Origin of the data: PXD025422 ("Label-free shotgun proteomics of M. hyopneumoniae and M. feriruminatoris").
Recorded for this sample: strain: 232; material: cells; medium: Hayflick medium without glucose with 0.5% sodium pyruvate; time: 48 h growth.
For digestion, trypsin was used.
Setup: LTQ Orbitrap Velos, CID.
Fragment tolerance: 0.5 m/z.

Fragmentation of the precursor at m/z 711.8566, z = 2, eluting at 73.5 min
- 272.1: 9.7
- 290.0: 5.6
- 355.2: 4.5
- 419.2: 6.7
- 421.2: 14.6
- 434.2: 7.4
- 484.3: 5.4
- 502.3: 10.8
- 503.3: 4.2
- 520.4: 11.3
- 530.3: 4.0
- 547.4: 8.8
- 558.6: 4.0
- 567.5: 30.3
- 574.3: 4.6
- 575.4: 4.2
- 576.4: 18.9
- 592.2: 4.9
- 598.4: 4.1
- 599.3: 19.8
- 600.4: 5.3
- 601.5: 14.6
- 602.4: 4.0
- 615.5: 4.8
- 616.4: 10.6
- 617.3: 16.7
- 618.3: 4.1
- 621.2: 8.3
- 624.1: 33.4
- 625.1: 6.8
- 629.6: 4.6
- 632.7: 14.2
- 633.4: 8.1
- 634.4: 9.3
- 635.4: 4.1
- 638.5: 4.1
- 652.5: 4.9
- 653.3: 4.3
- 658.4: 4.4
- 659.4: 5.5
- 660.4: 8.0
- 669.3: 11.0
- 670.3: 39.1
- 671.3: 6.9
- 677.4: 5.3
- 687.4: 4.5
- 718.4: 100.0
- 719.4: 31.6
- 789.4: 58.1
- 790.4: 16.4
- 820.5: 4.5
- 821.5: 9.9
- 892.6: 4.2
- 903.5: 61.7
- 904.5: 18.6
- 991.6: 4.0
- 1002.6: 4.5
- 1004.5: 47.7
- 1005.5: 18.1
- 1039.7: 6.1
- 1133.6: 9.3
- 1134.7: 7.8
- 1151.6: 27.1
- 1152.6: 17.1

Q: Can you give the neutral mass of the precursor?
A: 1421.699 Da. Working: subtract the proton mass 1.00728 from the m/z, then multiply by 2.

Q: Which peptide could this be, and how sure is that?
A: SAIFTNAPSIMDR (prob. 0.99)

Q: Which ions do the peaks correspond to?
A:
* 272.1 = b3 or y2-H2O
* 419.2 = b4
* 421.2 = y3
* 502.3 = b5-H2O
* 503.3 = b5-H2O M+1
* 520.4 = b5
* 567.5 = y10-H2O^2+
* 576.4 = y10^2+
* 616.4 = b6-H2O
* 617.3 = b6-NH3
* 618.3 = b6-NH3 M+1
* 621.2 = y5
* 624.1 = y11-H2O^2+
* 634.4 = b6
* 635.4 = b6 M+1
* 677.4 = a7
* 687.4 = b7-H2O
* 718.4 = y6
* 719.4 = y6 M+1
* 789.4 = y7
* 790.4 = y7 M+1
* 903.5 = y8
* 904.5 = y8 M+1
* 1002.6 = b10
* 1004.5 = y9
* 1005.5 = y9 M+1
* 1133.6 = b11
* 1134.7 = b11 M+1
* 1151.6 = y10
* 1152.6 = y10 M+1

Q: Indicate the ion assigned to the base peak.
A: The ion y6 accounts for m/z 718.4: the last 6 residues (PSIMDR), charge 1+.

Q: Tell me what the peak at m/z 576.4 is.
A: What appears at m/z 576.4 is y10^2+, namely the last 10 residues (FTNAPSIMDR), charge 2+.

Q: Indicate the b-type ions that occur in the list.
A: b4, b5, b6, b10 and b11.

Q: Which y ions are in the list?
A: y3, y5, y6, y7, y8, y9 and y10.